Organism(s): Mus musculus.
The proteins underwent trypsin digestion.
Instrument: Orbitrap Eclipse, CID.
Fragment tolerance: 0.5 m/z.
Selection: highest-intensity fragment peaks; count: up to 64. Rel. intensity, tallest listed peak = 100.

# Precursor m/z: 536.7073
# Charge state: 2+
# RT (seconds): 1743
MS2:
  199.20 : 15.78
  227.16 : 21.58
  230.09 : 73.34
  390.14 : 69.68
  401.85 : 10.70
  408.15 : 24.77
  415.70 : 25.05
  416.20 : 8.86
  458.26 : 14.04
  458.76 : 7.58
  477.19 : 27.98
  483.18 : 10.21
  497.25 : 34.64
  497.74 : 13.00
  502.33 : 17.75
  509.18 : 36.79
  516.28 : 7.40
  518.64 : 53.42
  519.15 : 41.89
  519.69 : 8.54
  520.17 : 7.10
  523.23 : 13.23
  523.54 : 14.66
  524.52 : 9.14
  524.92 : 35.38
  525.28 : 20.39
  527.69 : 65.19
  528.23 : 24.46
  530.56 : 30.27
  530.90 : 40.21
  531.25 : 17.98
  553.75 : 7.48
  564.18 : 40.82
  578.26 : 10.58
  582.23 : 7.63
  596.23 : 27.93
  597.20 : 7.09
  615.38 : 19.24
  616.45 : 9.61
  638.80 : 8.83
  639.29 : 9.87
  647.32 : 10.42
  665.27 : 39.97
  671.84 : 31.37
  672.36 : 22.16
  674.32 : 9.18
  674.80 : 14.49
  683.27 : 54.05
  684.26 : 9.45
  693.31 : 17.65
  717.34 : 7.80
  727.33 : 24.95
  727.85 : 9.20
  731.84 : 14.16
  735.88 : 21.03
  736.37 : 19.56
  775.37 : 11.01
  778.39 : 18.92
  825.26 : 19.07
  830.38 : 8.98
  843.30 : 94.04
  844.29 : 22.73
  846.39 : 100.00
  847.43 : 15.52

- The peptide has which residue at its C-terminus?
  Asparagine, symbol N.

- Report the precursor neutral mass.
  First m/z − 1.00728, then × 2: 1071.400 Da.

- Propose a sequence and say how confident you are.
  #1 MEFTSSC[+57.0215]PN: 99%

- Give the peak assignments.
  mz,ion
230.09,y2
390.14,y3
477.19,y4
564.18,y5
665.27,y6
408.15,b3
509.18,b4
596.23,b5
683.27,b6
843.30,b7
578.26,b5-H2O
825.26,b7-H2O
527.69,precursor-H2O++
597.20,b5 13C
684.26,b6 13C
844.29,b7 13C